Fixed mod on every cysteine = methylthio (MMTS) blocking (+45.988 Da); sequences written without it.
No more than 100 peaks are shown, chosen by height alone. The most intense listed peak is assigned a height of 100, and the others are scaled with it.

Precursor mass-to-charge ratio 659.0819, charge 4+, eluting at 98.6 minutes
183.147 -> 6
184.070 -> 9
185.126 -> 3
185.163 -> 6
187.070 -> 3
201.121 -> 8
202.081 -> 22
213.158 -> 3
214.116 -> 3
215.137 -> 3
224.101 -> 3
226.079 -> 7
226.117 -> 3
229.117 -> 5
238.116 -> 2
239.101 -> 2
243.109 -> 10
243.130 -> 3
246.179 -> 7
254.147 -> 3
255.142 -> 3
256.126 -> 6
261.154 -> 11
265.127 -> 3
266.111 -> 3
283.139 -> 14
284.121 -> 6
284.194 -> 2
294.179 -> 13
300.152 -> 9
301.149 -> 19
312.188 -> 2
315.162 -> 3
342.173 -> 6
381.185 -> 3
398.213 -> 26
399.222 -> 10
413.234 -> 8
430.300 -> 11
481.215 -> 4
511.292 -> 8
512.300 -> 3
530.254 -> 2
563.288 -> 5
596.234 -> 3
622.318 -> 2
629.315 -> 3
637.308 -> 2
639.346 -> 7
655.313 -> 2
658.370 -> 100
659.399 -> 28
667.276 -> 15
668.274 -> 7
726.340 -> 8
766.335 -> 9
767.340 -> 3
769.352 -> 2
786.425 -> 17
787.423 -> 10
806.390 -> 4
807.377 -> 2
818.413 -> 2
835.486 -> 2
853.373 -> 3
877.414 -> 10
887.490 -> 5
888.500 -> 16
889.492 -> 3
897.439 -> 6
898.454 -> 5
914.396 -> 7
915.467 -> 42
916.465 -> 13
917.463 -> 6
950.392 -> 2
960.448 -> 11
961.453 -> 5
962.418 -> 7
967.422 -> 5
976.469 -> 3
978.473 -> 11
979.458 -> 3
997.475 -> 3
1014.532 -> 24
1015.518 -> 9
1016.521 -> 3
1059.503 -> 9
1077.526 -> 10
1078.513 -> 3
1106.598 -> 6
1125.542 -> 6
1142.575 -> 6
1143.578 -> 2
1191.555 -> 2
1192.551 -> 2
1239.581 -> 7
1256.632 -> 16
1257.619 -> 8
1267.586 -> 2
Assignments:
y_2 +NK	261.154
y_3 +H	398.213
y_4 +I	511.292
y_5 +Q	639.346
y_6 +F	786.425
y_7 +E	915.467
y_8 +V	1014.532
y_9 +Q	1142.575
y_10 +N	1256.632
b_2 +NS	202.081
b_3 +V	301.149
b_11	967.422
y_3-NH3	381.185
y_9-NH3^2+	563.288
b_2-H2O	184.070
b_3-H2O	283.139
b_3-NH3	284.121
b_11-NH3	950.392
GAP internal	226.117
PIT-H2O internal	294.179
PIT internal	312.188
TVN internal	315.162
VNQ internal	342.173
y_4 isotope	512.300
y_6 isotope	787.423
y_7 isotope	916.465
y_7 2nd isotope	917.463
y_9 isotope	1143.578
Candidate: NSVADGASHGAPITVNQVEFQIHNK (0.99)
Elemental formula: C113H177N35O38; Explained intensity: 38%; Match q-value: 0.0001; Organism: Saccharomyces cerevisiae; Precursor neutral mass: 2632.298 Da; Residues whose order the peaks leave open: N1-S2, A4-A11, P12-V15, N24-K25

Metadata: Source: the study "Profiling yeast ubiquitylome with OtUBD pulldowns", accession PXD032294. Sample species: Saccharomyces cerevisiae. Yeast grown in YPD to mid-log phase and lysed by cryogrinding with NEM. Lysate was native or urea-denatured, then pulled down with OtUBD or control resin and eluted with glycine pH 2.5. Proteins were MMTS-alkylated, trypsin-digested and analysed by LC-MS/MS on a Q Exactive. Sample conditions: material: whole cell lysate, affinity pulldown eluate; medium: YPD; time: mid-exponential phase. The peptides result from digestion with trypsin. Acquired on Q Exactive.